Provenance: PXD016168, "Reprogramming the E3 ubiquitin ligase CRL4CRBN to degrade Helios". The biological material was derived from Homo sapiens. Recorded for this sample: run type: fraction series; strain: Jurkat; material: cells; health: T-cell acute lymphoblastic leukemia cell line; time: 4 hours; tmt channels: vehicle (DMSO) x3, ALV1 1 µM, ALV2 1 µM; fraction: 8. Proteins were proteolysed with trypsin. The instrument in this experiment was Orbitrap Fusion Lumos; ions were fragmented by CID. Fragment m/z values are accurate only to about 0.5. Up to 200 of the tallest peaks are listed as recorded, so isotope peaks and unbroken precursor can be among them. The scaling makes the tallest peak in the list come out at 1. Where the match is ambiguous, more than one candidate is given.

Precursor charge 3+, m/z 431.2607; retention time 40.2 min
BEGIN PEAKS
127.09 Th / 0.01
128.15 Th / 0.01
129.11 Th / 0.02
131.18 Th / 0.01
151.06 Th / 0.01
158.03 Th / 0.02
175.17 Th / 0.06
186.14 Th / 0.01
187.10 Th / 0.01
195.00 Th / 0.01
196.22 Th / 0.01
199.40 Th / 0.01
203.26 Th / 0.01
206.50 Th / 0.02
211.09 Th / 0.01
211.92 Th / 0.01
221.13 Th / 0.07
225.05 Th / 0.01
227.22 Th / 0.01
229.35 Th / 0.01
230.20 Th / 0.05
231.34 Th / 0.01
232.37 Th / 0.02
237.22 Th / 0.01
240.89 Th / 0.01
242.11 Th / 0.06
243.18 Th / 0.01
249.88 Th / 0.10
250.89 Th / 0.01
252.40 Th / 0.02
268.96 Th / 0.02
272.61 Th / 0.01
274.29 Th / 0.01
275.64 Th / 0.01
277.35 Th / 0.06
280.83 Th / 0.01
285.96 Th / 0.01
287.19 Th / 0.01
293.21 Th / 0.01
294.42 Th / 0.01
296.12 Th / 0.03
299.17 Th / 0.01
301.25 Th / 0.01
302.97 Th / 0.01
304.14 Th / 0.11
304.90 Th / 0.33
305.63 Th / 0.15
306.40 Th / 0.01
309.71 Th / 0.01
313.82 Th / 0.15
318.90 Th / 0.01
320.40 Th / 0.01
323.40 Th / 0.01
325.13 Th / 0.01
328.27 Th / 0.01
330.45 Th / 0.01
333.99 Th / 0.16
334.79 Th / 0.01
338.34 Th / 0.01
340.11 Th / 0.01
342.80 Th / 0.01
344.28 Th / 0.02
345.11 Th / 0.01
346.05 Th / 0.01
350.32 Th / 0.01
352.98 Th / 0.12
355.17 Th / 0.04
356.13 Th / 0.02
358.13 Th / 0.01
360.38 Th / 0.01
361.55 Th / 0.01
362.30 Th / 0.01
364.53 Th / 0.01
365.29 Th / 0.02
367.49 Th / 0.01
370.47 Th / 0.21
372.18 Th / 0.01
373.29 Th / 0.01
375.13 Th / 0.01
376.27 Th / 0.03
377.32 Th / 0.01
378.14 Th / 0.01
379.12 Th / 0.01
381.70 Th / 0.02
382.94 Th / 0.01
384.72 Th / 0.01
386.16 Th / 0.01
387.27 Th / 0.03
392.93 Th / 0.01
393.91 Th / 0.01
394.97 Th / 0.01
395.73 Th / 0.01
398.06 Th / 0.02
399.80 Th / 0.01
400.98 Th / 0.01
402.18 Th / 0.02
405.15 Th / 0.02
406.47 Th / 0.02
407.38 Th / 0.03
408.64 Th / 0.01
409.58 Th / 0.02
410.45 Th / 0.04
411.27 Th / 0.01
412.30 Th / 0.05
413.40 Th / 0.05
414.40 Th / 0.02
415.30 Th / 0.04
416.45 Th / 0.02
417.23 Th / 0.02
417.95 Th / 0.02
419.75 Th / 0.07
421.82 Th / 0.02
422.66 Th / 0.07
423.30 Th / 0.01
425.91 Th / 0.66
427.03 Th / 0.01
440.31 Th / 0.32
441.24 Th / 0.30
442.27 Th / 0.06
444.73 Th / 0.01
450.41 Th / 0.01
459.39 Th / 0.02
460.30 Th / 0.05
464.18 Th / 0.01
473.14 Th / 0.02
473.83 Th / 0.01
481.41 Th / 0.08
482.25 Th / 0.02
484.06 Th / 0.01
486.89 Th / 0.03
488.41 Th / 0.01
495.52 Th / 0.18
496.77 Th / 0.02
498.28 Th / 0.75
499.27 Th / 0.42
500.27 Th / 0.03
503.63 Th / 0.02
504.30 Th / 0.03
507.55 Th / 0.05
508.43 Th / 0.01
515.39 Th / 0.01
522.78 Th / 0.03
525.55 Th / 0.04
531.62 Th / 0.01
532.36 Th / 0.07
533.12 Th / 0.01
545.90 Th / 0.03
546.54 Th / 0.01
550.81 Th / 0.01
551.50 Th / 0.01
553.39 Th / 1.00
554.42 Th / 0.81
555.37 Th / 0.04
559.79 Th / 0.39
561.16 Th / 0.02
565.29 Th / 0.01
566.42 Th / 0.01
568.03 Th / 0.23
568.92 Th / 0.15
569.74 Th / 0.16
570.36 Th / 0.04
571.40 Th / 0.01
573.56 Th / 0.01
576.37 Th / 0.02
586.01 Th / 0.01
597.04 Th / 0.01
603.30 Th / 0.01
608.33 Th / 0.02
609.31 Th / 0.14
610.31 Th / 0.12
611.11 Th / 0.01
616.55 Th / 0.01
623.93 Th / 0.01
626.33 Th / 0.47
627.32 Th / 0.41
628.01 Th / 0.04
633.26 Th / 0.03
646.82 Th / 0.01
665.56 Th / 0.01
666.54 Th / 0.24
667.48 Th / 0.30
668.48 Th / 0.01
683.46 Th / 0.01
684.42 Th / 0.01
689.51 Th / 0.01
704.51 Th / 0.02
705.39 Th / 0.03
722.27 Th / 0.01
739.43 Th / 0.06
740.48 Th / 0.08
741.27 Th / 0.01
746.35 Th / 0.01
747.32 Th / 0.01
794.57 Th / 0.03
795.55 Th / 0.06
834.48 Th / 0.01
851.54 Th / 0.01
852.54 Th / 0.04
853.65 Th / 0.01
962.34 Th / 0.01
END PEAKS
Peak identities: y1 +R (175.17), y2 +E (304.14), y3 +H (441.24), y4 +G (498.28), y4++ (249.88), y5 +Q (626.33), y5++ (313.82), y6 +L (739.43), y6++ (370.47), y7 +L (852.54), b2 +[+229.1629]-PI (440.31), b3 +L (553.39), b4 +L (666.54), b4++ (333.99), b5 +Q (794.57), b8++ +GHE (559.79), y5-H2O (608.33), y5-NH3 (609.31), a2 (412.30), y3 M+1 (442.27), y7 M+1 (853.65)
Proposed peptides:
1. [+229.1629]-PILLQGHER (99%)
Share of listed intensity explained: 40%
Backbone bonds with an ion: 7 of 8
Protein match: Eukaryotic translation initiation factor 3 subunit I (EIF3I, Q13347)
Protein positions: 3-11
Taxon: Homo sapiens
Observed mass: 1290.760 Da
Order not shown by the fragments: P1-I2